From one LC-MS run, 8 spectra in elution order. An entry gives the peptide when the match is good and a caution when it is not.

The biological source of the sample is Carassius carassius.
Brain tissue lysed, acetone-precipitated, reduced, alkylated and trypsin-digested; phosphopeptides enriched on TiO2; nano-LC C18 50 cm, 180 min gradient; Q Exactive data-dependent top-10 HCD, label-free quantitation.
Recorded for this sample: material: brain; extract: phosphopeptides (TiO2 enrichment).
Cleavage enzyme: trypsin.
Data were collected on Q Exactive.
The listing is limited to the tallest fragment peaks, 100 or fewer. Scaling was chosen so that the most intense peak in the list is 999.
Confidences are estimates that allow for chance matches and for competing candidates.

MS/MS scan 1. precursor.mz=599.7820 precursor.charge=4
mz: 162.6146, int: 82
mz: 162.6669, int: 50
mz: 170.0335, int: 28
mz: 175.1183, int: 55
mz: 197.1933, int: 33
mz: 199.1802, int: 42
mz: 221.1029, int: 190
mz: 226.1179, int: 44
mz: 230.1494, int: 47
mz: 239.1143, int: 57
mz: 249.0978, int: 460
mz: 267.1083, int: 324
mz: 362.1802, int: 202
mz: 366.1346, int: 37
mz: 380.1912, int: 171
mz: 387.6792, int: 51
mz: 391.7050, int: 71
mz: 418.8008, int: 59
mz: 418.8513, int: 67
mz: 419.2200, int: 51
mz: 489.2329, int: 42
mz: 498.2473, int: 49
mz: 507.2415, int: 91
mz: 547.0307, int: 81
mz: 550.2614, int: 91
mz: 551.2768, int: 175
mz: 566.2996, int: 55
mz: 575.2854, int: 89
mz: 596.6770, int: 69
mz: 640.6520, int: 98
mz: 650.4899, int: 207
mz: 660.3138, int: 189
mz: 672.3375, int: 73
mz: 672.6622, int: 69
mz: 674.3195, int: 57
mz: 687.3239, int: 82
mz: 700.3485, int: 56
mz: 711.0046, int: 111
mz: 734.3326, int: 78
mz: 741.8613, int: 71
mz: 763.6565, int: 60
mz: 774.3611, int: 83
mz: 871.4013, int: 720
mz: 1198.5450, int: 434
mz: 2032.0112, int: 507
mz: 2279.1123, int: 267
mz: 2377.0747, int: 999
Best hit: EHLLEQTKS(+79.97)LEHPSHMASNK [strong, 85%]
Peak identities:
| m/z | ion |
|---|---|
| 230.1494 | internal TK |
| 239.1143 | a2 |
| 249.0978 | b2-H2O |
| 267.1083 | b2 |
| 362.1802 | b3-H2O |
| 380.1912 | b3 |
| 387.6792 | y7 2+ |
| 419.2200 | y4 |
| 550.2614 | y5 |
| 575.2854 | p-H3PO4 4+ |
| 660.3138 | y12-H3PO4 2+ |
| 687.3239 | y6 |
| 774.3611 | y7 |
| 871.4013 | y8 |
| 1198.5450 | p 2+ |
| 2032.0112 | y18-H3PO4 |

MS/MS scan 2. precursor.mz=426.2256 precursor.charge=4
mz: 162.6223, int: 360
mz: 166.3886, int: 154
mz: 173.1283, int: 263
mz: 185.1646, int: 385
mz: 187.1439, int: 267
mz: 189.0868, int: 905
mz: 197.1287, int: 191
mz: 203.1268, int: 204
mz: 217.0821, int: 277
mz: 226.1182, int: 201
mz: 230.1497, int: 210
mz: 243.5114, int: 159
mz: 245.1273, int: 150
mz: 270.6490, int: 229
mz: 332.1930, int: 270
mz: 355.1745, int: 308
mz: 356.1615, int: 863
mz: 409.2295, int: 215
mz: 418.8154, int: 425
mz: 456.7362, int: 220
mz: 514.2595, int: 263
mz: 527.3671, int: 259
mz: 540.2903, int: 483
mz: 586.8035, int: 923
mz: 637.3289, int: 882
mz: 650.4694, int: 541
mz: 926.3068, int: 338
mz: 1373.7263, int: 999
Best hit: DTLVTKEEFVHAANK [strong, 90%]
Peak identities:
| m/z | ion |
|---|---|
| 189.0868 | a2 |
| 217.0821 | b2 |
| 270.6490 | y5 2+ |
| 332.1930 | y3 |
| 540.2903 | y5 |
| 586.8035 | y10 2+ |
| 637.3289 | y11 2+ |

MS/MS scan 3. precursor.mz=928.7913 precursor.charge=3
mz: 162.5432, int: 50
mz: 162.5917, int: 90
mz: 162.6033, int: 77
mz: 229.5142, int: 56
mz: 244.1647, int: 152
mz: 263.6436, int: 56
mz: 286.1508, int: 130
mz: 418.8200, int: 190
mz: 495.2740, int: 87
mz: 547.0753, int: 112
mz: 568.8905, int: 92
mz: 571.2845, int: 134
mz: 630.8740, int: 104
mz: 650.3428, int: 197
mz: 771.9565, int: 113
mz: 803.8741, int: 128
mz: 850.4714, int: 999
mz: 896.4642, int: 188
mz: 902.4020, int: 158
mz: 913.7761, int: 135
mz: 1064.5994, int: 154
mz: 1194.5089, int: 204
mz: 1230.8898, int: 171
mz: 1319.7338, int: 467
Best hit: RES(+79.97)KLDEQAGPSSPSATLPAQNPVPK [weak, 40%] / RESKLDEQAGPSS(+79.97)PSATLPAQNPVPK [very weak, 15%]
These differ only in where the modification sits.
Peak identities for the leading candidate:
| m/z | ion |
|---|---|
| 244.1647 | y2 |
| 286.1508 | b2 |
| 850.4714 | y8 |
| 902.4020 | b17-H2O 2+ |
| 1064.5994 | y10 |
| 1194.5089 | b10 |
| 1319.7338 | y13 |

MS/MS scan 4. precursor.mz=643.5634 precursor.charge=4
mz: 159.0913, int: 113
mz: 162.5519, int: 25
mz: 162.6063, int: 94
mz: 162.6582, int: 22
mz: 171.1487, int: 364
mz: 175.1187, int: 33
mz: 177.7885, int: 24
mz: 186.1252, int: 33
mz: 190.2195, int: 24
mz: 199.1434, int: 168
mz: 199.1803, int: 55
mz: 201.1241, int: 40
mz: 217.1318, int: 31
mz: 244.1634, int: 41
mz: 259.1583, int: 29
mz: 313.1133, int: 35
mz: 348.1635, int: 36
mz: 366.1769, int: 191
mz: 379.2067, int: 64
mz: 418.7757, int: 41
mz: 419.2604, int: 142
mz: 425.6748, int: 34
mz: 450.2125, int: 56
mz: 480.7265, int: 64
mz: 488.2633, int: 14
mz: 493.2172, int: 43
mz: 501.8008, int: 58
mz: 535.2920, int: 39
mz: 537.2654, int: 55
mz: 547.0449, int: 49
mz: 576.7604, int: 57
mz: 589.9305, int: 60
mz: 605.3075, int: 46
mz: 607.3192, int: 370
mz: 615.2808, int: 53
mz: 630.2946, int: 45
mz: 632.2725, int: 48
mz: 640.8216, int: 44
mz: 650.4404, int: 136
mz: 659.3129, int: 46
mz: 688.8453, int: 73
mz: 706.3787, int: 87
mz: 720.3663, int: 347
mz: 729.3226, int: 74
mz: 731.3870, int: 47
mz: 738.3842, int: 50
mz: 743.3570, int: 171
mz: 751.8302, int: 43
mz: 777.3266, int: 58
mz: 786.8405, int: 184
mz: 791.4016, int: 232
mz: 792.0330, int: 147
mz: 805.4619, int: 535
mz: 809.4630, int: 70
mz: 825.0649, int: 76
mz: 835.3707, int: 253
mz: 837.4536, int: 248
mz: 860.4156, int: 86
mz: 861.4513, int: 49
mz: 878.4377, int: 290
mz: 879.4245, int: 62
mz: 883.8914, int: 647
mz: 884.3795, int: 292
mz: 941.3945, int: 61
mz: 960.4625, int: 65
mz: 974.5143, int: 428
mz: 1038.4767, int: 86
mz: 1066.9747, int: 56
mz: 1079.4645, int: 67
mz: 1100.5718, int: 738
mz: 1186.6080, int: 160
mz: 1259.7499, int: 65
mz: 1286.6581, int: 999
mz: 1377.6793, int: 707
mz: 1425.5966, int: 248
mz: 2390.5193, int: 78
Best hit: VVLQHLDPPFGTDNC(+57.02)SAWDSGKK [very strong, 99%]
Peak identities:
| m/z | ion |
|---|---|
| 159.0913 | immonium W |
| 171.1487 | a2 |
| 199.1434 | b2 |
| 366.1769 | internal HLD |
| 379.2067 | internal LQH |
| 419.2604 | y4 |
| 576.7604 | y10 2+ |
| 615.2808 | internal PPFGTD |
| 720.3663 | y6 |
| 786.8405 | y14 2+ |
| 791.4016 | y7 |
| 805.4619 | b7 |
| 835.3707 | y15 2+ |
| 860.4156 | y8-H2O |
| 878.4377 | y8 |
| 883.8914 | y16 2+ |
| 941.3945 | y17 2+ |
| 1038.4767 | y9 |
| 1186.6080 | b11-NH3 |
| 1425.5966 | y13 |

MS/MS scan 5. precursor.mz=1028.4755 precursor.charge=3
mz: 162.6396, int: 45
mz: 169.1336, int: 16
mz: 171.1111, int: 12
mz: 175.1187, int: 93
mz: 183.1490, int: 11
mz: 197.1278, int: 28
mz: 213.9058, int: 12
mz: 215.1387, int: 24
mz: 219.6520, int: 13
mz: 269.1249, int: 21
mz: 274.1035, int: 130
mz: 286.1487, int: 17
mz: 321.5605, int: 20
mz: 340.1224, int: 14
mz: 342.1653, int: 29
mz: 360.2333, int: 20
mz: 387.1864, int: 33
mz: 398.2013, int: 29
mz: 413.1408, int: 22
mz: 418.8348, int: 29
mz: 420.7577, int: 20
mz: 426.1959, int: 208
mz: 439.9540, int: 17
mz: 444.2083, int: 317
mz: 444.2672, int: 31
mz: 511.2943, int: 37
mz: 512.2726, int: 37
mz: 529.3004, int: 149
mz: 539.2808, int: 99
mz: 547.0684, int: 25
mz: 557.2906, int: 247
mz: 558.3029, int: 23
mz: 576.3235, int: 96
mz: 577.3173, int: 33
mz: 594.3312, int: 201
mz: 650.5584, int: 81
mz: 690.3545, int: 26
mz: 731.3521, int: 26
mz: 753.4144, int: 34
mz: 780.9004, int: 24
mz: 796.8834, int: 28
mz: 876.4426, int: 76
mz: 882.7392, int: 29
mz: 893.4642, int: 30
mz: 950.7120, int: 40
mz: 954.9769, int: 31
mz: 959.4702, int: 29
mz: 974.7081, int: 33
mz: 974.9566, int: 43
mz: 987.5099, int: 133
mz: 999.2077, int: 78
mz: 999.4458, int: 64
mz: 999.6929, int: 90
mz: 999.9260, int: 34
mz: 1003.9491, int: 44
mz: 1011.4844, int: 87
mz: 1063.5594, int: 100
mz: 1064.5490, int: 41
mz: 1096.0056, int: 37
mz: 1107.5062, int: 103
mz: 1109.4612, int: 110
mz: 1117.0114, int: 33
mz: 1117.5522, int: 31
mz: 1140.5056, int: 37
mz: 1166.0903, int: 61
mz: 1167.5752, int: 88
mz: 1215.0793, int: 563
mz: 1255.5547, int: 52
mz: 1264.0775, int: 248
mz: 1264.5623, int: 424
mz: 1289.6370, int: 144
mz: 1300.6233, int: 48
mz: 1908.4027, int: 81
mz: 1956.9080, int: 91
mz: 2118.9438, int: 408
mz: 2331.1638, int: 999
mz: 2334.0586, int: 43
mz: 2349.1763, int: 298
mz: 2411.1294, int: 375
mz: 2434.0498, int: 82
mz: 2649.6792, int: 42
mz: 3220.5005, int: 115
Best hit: TGDLGIPVIPEDRS(+79.97)PS(+79.97)PEPIYNSEGKR [strong, 90%]
Peak identities:
| m/z | ion |
|---|---|
| 175.1187 | y1 |
| 274.1035 | b3 |
| 360.2333 | y3 |
| 387.1864 | b4 |
| 426.1959 | b5-H2O |
| 444.2083 | b5 |
| 529.3004 | a6 |
| 539.2808 | b6-H2O |
| 557.2906 | b6 |
| 558.3029 | y5-H2O |
| 690.3545 | y6 |
| 753.4144 | b8 |
| 1063.5594 | y9 |
| 1107.5062 | b20-NH3 2+ |
| 1109.4612 | y18 2+ |
| 1117.0114 | y19-H3PO4 2+ |
| 1215.0793 | y21-H3PO4 2+ |
| 1255.5547 | y21-NH3 2+ |
| 1264.0775 | y21 2+ |
| 1289.6370 | y11 |

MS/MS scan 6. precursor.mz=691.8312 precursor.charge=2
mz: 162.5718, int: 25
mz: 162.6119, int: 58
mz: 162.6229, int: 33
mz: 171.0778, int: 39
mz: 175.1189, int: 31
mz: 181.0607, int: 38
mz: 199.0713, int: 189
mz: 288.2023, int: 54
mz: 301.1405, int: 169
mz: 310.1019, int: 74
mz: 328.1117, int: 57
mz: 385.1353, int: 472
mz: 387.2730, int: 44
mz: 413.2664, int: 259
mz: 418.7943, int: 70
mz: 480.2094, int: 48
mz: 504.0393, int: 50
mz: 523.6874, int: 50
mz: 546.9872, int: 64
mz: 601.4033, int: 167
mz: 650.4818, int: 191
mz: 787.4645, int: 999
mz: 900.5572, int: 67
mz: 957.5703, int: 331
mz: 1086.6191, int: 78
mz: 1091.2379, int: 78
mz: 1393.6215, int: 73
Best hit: (+42.01)-S(+79.97)SEGLGETLVIR [weak, 60%] / (+42.01)-SS(+79.97)EGLGETLVIR [weak, 40%]
These differ only in where the modification sits.
Peak identities for the leading candidate:
| m/z | ion |
|---|---|
| 175.1189 | y1 |
| 199.0713 | b2-H3PO4 |
| 288.2023 | y2 |
| 328.1117 | b3-H3PO4 |
| 385.1353 | b4-H3PO4 |
| 387.2730 | y3 |
| 601.4033 | y5 |
| 787.4645 | y7 |
| 900.5572 | y8 |
| 957.5703 | y9 |
| 1086.6191 | y10 |

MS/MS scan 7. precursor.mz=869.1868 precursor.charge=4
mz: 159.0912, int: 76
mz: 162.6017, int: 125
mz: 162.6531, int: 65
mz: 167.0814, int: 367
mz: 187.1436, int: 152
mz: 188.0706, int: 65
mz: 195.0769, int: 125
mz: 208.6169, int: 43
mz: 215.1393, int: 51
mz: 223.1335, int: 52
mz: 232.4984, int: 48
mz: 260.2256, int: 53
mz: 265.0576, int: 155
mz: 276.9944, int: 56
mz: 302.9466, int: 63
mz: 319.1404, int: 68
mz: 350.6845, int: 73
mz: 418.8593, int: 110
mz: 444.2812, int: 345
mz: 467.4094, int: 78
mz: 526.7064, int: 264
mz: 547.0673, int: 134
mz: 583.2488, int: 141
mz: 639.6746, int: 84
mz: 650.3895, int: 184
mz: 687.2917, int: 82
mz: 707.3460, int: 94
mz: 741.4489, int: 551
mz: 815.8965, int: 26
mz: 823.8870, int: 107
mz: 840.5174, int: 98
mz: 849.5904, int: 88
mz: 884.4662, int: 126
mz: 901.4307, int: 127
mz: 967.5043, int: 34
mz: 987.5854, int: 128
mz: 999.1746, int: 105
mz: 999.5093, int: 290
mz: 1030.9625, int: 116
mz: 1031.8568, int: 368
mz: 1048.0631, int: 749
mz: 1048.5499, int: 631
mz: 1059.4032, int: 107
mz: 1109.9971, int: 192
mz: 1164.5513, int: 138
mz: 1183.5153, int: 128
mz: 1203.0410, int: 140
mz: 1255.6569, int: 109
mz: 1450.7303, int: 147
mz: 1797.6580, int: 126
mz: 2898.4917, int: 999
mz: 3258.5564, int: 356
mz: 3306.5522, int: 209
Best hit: TLPS(+79.97)PPPEETHLPMVTPNLSHMFVPSLPSLK [moderate, 80%] / TLPSPPPEET(+79.97)HLPMVTPNLSHMFVPSLPSLK [very weak, 5%]
These differ only in where the modification sits.
Peak identities for the leading candidate:
| m/z | ion |
|---|---|
| 187.1436 | a2 |
| 215.1393 | b2 |
| 444.2812 | y4 |
| 741.4489 | y7 |
| 840.5174 | y8 |
| 884.4662 | y16 2+ |
| 987.5854 | y9 |
| 999.1746 | y27 3+ |
| 999.5093 | y27 3+ iso1 |
| 1048.0631 | y19 2+ |
| 2898.4917 | y26 |

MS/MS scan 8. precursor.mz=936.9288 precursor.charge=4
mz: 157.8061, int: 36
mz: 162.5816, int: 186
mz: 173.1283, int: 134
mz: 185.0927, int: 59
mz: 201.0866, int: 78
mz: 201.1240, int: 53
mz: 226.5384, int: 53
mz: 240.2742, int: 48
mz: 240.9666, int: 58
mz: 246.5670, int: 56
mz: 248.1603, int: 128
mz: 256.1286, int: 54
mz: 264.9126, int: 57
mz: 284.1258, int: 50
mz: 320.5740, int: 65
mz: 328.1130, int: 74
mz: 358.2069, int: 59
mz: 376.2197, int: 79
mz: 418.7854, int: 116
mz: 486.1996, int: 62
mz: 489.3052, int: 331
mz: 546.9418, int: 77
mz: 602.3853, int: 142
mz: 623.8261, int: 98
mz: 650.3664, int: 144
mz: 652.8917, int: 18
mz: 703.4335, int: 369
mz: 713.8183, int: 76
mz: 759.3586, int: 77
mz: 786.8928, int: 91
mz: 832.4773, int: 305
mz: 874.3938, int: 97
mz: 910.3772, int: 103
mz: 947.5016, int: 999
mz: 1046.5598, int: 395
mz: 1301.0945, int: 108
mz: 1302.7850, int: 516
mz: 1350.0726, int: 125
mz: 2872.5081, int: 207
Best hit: SLM(+15.99)S(+79.97)S(+79.97)PEDLTKDFEALKAEETAEVDETLLQTK [very weak, 35%] / SLM(+15.99)SS(+79.97)PEDLTKDFEALKAEET(+79.97)AEVDETLLQTK [very weak, 20%] / SLM(+15.99)SS(+79.97)PEDLT(+79.97)KDFEALKAEETAEVDETLLQTK [very weak, 15%] / SLM(+15.99)S(+79.97)SPEDLTKDFEALKAEET(+79.97)AEVDETLLQTK [very weak, 5%]
These differ only in where the modification sits.
Peak identities for the leading candidate:
| m/z | ion |
|---|---|
| 173.1283 | a2 |
| 201.0866 | internal EA |
| 201.1240 | b2 |
| 248.1603 | y2 |
| 358.2069 | y3-H2O |
| 376.2197 | y3 |
| 489.3052 | y4 |
| 602.3853 | y5 |
| 623.8261 | y11 2+ |
| 703.4335 | y6 |
| 832.4773 | y7 |
| 947.5016 | y8 |
| 1046.5598 | y9 |
| 1350.0726 | b23 2+ |